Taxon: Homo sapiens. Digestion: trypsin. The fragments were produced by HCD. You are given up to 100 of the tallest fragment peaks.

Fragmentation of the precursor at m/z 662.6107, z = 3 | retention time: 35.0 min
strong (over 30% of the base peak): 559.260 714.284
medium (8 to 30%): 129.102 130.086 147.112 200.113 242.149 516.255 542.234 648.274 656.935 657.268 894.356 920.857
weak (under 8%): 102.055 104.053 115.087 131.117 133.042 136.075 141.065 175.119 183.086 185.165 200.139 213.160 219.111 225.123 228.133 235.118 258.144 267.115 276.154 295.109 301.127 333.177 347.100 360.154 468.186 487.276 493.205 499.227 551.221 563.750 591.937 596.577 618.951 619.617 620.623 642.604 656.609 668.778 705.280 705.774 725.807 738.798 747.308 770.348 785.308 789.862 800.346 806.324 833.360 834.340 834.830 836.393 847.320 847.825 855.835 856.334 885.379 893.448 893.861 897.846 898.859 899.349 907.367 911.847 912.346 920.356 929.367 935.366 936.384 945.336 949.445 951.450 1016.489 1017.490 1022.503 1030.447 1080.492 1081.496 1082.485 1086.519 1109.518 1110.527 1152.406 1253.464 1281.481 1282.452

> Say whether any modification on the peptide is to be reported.
Yes, it bears carbamylation on the N-terminus, carbamidomethylation on C9 and carbamidomethylation on C12.

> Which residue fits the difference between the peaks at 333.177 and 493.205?
A difference of 160.028 is observed; it matches cysteine (C) with carbamidomethylation, residue mass 160.031.

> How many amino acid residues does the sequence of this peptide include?
15 amino acid residues.

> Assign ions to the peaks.
147.112 y1 | 276.154 y2 | 333.177 y3 | 493.205 y4 | 785.308 y6 | 945.336 y7 | 551.221 y8^2+ | 714.284 y11^2+ | 893.861 y14^2+ | 200.113 b1 | 559.260 b4 | 770.348 b6 | 885.379 b7 | 747.308 b11^2+ | 855.835 b13^2+ | 920.356 b14^2+ | 129.102 y1-H2O | 130.086 y1-NH3 | 258.144 y2-H2O | 705.280 y11-H2O^2+ | 705.774 y11-NH3^2+ | 542.234 b4-NH3 | 738.798 b11-NH3^2+ | 847.320 b13-NH3^2+ | 911.847 b14-NH3^2+ | 656.609 precursor-H2O^3+ | 656.935 precursor-NH3^3+ | 347.100 int. EC[+57.0215]G | 360.154 int. PFD | 806.324 int. PNDRC[+57.0215]Y | 102.055 imm. E | 133.042 imm. C(cam) | 136.075 imm. Y | 657.268 precursor-NH3^3+ iso1 | 856.334 b13^2+ iso1 | 894.356 y14^2+ iso1 | 912.346 b14-NH3^2+ iso1 | 920.857 b14^2+ iso1

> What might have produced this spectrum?
- [+43.0058]-RPFDPNDRC[+57.0215]YEC[+57.0215]GEK (99%)

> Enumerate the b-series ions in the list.
b1, b4, b6, b7, b11, b13 and b14.

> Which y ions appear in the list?
y1, y2, y3, y4, y6, y7, y8, y11 and y14.

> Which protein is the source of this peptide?
Serine/arginine-rich splicing factor 7 (SRSF7, Q16629), residues 98 to 112.